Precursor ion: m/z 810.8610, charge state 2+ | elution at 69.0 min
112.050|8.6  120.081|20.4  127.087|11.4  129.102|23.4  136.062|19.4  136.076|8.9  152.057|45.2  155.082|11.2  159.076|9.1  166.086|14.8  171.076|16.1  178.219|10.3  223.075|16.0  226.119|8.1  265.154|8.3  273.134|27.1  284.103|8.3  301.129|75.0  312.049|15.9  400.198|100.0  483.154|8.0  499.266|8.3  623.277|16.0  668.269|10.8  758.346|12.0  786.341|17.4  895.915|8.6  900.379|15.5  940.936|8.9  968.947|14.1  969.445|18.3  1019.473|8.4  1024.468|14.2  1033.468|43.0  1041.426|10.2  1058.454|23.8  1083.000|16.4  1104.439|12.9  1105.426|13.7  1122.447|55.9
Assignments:
127.09,int. GP-CO
136.08,imm. Y
155.08,int. GP
159.08,y2-CH4SO
223.08,y2
226.12,int. GPA
273.13,a2
284.10,b2-NH3
301.13,b2
400.20,b3
483.15,y4-NH3
499.27,b4
668.27,y6
1033.47,b11-NH3
1058.45,y12-CH4SO
1104.44,y12-H2O
1105.43,y12-NH3
1122.45,y12
Match: NWVVPEGGGGPAYNGM[Oxidation]
Est. probability: 90%
Modified residues: oxidation on M16
Calculated mass: 1619.7038 Da
Explained intensity: 57%
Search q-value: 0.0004
Protein's organism: Homo sapiens
Measured neutral mass: 1619.707 Da
Order not shown by the fragments: N1-W2, P5-G10, P11-N14, G15-M16

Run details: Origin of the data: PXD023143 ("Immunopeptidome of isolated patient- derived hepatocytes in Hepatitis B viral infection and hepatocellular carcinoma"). Species sampled: Homo sapiens. Recorded for this sample: extract: HLA-I bound peptides (immunoprecipitation). Protease treatment was omitted before the peptides were measured. Instrument = Orbitrap Fusion Lumos; fragmentation = HCD.